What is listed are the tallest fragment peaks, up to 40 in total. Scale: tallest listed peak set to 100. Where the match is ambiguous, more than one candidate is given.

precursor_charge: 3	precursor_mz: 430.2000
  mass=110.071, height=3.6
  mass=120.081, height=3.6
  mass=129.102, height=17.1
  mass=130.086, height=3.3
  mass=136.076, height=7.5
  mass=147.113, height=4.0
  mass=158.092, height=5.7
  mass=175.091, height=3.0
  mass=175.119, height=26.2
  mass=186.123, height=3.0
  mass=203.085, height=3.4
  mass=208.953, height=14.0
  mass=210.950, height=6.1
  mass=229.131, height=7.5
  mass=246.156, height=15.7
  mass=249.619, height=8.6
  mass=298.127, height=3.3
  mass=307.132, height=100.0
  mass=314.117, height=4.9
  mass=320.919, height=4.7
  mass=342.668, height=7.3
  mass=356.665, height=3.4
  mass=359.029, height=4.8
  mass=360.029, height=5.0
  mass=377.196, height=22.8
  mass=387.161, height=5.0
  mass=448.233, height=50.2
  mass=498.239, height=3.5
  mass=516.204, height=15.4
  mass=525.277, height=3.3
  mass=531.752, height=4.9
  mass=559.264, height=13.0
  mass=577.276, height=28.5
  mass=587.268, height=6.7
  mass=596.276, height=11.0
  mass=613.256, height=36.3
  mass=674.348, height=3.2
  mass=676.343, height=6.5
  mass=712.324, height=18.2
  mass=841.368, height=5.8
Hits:
#1 PERDDVEAMAR, 0.99
Calculated monoisotopic mass: 1287.5877 Da; Share of listed intensity explained: 80%; Bond coverage: 9 of 10; Order not fixed by the main ion series: R3-D4
Peak labels:
- y1, 175.119
- y2, 246.156
- y3, 377.196
- y4, 448.233
- y5, 577.276
- y6, 676.343
- y9++, 531.752
- y10++, 596.276
- b4++, 249.619
- b5, 613.256
- b5++, 307.132
- b6, 712.324
- b6++, 356.665
- b7, 841.368
- y1-NH3, 158.092
- y2-NH3, 229.131
- y5-H2O, 559.264
- y10-H2O++, 587.268
- b5-H2O++, 298.127
- int. AM-CO, 175.091
- int. AM, 203.085
- int. RDD, 387.161
- int. ERDD, 516.204

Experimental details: Species sampled: Homo sapiens. Fragment ions were generated by HCD.